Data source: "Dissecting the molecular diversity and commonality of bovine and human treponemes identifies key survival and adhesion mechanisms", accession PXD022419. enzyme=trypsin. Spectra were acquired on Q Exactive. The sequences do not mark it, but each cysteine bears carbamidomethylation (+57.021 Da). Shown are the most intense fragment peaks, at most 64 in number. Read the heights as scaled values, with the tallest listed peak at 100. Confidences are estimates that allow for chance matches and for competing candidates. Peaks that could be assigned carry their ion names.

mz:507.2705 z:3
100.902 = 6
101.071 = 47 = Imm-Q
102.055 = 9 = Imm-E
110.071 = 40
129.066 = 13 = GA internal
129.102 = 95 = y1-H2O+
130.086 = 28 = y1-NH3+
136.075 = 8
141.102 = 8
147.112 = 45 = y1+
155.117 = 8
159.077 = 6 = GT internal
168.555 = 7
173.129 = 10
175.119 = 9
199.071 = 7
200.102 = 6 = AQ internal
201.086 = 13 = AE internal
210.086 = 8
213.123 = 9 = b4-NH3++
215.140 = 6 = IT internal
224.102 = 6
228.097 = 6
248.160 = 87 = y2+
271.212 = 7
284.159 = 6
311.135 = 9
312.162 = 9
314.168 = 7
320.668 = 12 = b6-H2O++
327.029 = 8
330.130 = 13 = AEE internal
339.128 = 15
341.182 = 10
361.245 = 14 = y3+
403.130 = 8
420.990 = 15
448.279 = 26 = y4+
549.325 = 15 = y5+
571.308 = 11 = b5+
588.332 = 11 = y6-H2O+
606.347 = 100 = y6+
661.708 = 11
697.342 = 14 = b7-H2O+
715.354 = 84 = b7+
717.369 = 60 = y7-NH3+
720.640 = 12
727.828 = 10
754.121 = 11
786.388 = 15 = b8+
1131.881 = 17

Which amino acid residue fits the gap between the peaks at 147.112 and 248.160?
They sit 101.048 apart, and that matches threonine (T) (residue mass 101.048).

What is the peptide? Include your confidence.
{"KLAEESGAQGTSITK": "almost certain"}

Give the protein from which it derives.
Methyl-accepting transducer domain-containing protein (HMPREF9195_01972, A0AA87NPC6, Treponema medium), residues 537 to 551.